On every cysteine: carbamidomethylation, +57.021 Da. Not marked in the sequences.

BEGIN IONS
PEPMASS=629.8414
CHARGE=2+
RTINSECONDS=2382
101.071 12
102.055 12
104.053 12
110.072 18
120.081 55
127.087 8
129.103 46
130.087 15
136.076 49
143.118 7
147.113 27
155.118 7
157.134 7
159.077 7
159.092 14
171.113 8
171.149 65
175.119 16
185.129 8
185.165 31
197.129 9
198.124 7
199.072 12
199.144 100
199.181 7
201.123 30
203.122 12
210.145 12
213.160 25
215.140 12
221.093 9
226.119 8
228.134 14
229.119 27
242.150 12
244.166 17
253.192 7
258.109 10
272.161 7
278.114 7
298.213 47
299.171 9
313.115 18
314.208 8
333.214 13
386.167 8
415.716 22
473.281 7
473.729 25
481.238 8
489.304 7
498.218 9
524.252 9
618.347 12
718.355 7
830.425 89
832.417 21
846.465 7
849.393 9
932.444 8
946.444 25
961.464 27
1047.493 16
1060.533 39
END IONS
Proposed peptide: VVVMPDEGVSVK
Certainty: very high, 99%
Theoretical neutral mass: 1257.6639 Da
Mass error: +3.5 ppm
Explained intensity: 45%
Cleavages seen: 7 of 11
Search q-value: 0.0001
Source protein: Lethal(2) giant larvae protein homolog 1-like isoform X1 (LOC116296285, A0A6P8I5D4)
Position in protein: 1039-1050
Precursor neutral mass: 1257.668 Da
Specificity: one end was not made by the enzyme
Residues whose order the peaks leave open: P5-D6, G8-V9, S10-V11
Assigned peaks: 147.11: y1, 333.21: y3, 489.30: y5, 618.35: y6, 830.43: y8, 415.72: y8 2+, 961.46: y9, 481.24: y9 2+, 1060.53: y10, 199.14: b2, 298.21: b3, 129.10: y1-H2O, 130.09: y1-NH3, 171.15: a2, 498.22: internal PDEGV, 102.06: E immonium, 104.05: M immonium

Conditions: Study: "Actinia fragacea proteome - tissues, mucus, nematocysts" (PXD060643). Taxonomy: Actinia fragacea. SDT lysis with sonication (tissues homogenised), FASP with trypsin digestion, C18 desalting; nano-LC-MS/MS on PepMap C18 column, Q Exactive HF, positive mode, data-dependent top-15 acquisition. Sample details: extract: SDT buffer protein extract, trypsin digest. Digestion enzyme: trypsin. MS instrument: Q Exactive HF | fragmentation: HCD.